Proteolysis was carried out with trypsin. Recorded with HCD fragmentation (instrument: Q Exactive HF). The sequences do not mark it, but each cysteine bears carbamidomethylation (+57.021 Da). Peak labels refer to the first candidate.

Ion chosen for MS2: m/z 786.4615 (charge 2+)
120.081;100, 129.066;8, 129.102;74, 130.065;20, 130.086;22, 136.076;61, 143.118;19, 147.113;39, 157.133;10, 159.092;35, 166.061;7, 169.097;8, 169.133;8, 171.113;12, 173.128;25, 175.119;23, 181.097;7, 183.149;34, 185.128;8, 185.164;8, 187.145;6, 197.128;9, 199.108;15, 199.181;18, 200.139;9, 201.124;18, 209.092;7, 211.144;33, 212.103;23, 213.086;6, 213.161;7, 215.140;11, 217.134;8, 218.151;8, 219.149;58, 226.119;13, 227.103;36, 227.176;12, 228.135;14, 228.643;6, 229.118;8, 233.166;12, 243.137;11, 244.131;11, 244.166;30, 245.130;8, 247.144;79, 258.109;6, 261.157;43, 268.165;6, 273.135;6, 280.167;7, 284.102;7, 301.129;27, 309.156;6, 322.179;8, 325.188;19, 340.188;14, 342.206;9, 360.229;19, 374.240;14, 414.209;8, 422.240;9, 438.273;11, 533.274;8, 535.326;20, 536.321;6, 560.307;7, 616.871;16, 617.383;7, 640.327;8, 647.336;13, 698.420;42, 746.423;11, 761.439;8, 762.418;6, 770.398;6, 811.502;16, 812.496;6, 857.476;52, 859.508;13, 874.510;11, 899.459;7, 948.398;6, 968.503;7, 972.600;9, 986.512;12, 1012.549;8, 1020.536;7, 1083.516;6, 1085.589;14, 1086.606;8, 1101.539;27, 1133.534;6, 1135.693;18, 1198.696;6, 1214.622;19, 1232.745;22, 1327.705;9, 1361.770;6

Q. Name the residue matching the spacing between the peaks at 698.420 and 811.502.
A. The match is leucine or isoleucine (L/I): gap 113.082, residue mass 113.084.

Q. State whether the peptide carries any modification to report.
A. No modifications to list.

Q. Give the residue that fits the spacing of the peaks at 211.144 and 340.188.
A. Gap 129.044: glutamate (E), residue mass 129.043.

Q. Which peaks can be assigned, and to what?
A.
mz,ion
129.10,y1-H2O
130.09,y1-NH3
147.11,y1
183.15,a2
211.14,b2
244.13,y2-NH3
261.16,y2
309.16,internal-PPN
322.18,b3-H2O
325.19,internal-PNI
340.19,b3
374.24,y3
422.24,internal-PPNI
438.27,internal-PNIL
535.33,internal-PPNIL
616.87,y11++
698.42,y6
811.50,y7
857.48,b8-NH3
874.51,b8
1085.59,b10
1135.69,y10
1198.70,b11
1232.75,y11
1361.77,y12

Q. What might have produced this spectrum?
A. LPEPPNILPNILNK
Confidence in the match: 99%
Could also be: n/a